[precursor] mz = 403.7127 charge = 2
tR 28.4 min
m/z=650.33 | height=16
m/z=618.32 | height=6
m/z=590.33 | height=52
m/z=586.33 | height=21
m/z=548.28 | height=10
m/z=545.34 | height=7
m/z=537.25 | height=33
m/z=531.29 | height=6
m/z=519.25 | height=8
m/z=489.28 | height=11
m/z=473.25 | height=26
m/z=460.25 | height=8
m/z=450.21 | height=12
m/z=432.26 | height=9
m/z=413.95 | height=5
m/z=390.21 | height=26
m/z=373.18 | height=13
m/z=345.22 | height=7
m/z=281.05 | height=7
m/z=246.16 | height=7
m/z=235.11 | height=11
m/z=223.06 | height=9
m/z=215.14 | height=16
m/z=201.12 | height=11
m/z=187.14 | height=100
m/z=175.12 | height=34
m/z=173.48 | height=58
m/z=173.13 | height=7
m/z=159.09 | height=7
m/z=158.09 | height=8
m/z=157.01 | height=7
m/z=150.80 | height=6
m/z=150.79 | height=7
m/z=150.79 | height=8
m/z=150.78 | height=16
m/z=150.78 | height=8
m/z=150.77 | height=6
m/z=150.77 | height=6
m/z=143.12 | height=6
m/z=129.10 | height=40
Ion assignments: 175.12 -> y1, 450.21 -> y4, 537.25 -> y5, 650.33 -> y6, 158.09 -> y1-NH3, 473.25 -> y5-CH4SO, 586.33 -> y6-CH4SO, 129.10 -> a2
Putative IDs:
1. GVLSAM[+15.9949]GR (prob. 98%)
Molecular formula: C32H59N11O11S
Theoretical neutral mass: 805.4116 Da
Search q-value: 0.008
Protein's organism: Chlamydomonas reinhardtii

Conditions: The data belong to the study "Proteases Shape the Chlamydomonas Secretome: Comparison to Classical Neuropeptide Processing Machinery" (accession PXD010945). The sample was sourced from Chlamydomonas reinhardtii. Sample details: material: soluble secretome of mating gametes; extract: SDS-PAGE gel slice, tryptic digest. Enzymatic digestion was performed using trypsin. Fragmentation by HCD; spectra measured on Orbitrap Fusion.